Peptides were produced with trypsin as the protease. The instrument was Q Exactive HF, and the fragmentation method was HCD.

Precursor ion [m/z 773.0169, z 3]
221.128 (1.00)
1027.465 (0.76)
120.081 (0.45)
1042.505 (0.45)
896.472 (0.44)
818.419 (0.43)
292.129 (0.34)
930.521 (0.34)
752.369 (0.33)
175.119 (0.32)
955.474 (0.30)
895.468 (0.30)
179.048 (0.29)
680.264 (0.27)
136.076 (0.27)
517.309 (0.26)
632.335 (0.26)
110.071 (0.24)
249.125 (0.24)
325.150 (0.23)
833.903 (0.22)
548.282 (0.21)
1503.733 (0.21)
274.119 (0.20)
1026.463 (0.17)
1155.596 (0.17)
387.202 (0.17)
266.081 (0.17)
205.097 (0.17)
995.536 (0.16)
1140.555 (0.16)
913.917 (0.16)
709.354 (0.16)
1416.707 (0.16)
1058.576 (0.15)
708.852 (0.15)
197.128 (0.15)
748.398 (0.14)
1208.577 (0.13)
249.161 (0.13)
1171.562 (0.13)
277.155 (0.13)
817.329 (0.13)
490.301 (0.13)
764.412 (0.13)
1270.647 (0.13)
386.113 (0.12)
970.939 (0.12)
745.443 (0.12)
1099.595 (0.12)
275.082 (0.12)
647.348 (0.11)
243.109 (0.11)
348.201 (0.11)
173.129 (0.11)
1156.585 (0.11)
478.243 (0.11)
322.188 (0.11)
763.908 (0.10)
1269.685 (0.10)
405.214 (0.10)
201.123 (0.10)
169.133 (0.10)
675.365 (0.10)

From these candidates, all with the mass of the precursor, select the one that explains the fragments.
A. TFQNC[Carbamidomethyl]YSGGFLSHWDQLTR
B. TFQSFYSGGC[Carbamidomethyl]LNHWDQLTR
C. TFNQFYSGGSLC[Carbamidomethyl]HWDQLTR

Candidate A.

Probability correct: 99%
Identified fragments: 175.119 is y1 +R, 517.309 is y4 +QLT, 632.335 is y5 +D, 818.419 is y6 +W, 955.474 is y7 +H, 478.243 is y7++, 1042.505 is y8 +S, 1155.596 is y9 +L, 1416.707 is y12 +GGF, 708.852 is y12++, 1503.733 is y13 +S, 752.369 is y13++, 833.903 is y14++ +Y, 913.917 is y15++ +C[Carbamidomethyl], 970.939 is y16++ +N, 249.125 is b2 +TF, 1026.463 is y17-NH3++, 221.128 is a2, 173.129 is LS-CO internal, 201.123 is LS internal, 205.097 is GF internal, 243.109 is QN internal, 275.082 is NC[Carbamidomethyl] internal, 405.214 is GFLS internal, 110.071 is imm H, 120.081 is imm F, 136.076 is imm Y, 709.354 is y12++ 13C